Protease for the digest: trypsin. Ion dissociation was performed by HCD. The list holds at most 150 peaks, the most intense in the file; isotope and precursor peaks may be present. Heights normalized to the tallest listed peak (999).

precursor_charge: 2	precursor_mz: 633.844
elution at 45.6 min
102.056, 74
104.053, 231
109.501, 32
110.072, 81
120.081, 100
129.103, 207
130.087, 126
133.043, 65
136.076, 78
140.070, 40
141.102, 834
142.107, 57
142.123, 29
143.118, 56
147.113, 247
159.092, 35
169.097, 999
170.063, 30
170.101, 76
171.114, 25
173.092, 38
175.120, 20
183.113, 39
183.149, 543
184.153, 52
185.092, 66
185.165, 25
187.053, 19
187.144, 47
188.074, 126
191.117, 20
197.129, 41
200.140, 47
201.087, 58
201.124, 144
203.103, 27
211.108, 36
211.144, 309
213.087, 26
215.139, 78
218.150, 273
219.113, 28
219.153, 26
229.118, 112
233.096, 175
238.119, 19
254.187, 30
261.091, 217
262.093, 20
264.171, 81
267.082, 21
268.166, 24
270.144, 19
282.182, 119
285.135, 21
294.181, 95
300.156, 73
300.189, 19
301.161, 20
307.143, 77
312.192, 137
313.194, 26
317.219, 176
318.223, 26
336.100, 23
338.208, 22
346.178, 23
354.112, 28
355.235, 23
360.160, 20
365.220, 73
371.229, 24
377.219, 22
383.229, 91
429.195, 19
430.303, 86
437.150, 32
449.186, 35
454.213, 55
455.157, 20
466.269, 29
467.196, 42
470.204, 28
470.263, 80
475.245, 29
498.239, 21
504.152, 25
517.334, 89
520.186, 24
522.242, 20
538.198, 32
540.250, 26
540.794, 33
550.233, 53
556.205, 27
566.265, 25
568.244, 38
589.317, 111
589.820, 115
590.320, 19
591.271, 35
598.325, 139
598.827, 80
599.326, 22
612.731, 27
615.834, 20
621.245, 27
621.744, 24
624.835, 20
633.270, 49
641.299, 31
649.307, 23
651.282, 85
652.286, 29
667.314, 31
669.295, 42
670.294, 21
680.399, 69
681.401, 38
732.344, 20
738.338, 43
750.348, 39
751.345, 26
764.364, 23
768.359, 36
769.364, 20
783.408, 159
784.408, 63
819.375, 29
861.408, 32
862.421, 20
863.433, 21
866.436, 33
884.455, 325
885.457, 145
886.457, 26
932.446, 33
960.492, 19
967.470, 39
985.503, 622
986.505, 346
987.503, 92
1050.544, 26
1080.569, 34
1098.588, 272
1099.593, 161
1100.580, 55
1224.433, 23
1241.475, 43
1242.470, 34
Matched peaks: [(169.10, "b2"), (141.10, "a2"), (985.50, "y9"), (183.15, "int PL-CO"), (986.51, "y9 13C"), (884.46, "y8"), (211.14, "int PL"), (218.15, "y2"), (1098.59, "y10"), (147.11, "y1"), (129.10, "y1-H2O"), (317.22, "y3"), (1099.59, "y10 13C"), (783.41, "y7"), (885.46, "y8 13C"), (201.12, "y2-NH3"), (598.33, "y11^2"), (312.19, "int PLT"), (130.09, "y1-NH3"), (282.18, "b3"), (589.82, "y11-H2O^2 13C"), (589.32, "y11-H2O^2"), (294.18, "int PLT-H2O"), (987.50, "y9 13C2"), (383.23, "b4"), (517.33, "y5"), (430.30, "y4"), (264.17, "b3-H2O"), (598.83, "y11^2 13C"), (215.14, "int LT"), (136.08, "Y immonium"), (170.10, "b2 13C"), (365.22, "b4-H2O"), (680.40, "y6"), (185.09, "int TT-H2O"), (784.41, "y7 13C"), (142.11, "a2 13C"), (143.12, "int VA-CO"), (184.15, "int PL-CO 13C"), (187.14, "int LT-CO"), (200.14, "y2-H2O"), (467.20, "int CYSL"), (197.13, "int LT-H2O"), (750.35, "b7"), (681.40, "y6 13C"), (1080.57, "y10-H2O"), (540.79, "y10-H2O^2"), (254.19, "a3"), (466.27, "b5-H2O"), (819.38, "b8-H2O"), (354.11, "int CYS"), (203.10, "int TT"), (751.35, "b7 13C"), (886.46, "y8 13C2"), (219.15, "y2 13C"), (313.19, "int PLT 13C"), (318.22, "y3 13C"), (171.11, "int VA"), (371.23, "int SLVA"), (336.10, "int CYS-H2O"), (355.24, "a4"), (599.33, "y11^2 13C2"), (267.08, "int CY"), (732.34, "b7-H2O"), (624.84, "prec-H2O^2"), (455.16, "int TCYS"), (300.19, "y3-NH3"), (590.32, "y11-H2O^2 13C2")]
Best hit: APLTTCYSLVAK (confidence 99%)
Modified residues: none
Molecular formula: C57H95N13O17S
Calculated monoisotopic mass: 1265.6690 Da
Bonds covered: 11 of 11
Order not shown by the fragments: none